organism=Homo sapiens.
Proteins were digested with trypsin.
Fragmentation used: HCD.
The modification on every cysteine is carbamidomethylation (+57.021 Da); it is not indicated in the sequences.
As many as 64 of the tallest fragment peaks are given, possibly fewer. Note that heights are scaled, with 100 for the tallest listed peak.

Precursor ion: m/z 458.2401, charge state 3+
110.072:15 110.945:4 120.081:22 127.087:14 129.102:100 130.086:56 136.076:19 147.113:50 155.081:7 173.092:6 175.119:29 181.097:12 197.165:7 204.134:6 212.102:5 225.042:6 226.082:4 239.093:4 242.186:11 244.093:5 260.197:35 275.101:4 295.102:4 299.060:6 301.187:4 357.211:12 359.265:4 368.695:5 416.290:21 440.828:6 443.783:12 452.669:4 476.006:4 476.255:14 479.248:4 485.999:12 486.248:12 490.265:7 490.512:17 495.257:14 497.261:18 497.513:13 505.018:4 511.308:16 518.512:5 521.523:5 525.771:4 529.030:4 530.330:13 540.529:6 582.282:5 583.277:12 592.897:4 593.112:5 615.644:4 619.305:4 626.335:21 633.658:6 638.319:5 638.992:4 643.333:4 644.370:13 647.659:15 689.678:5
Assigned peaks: y1 at 147.11 | y2 at 260.20 | y3 at 359.27 | y4 at 416.29 | y5 at 530.33 | y6 at 644.37 | b2 at 242.19 | b3 at 357.21 | y1-H2O at 129.10 | y1-NH3 at 130.09 | b5-H2O at 582.28 | b5-NH3 at 583.28
Best match: KIDENENNGVLK (confidence 0.99)
Formula: C57H97N17O22
Mass error: -0.7 ppm
Explained intensity: 43%
From protein: DDB1- and CUL4-associated factor 8 (DCAF8, Q5TAQ9)
Taxon: Homo sapiens
Neutral mass: 1371.698 Da
Order not fixed by the main ion series: K1-I2, E4-E6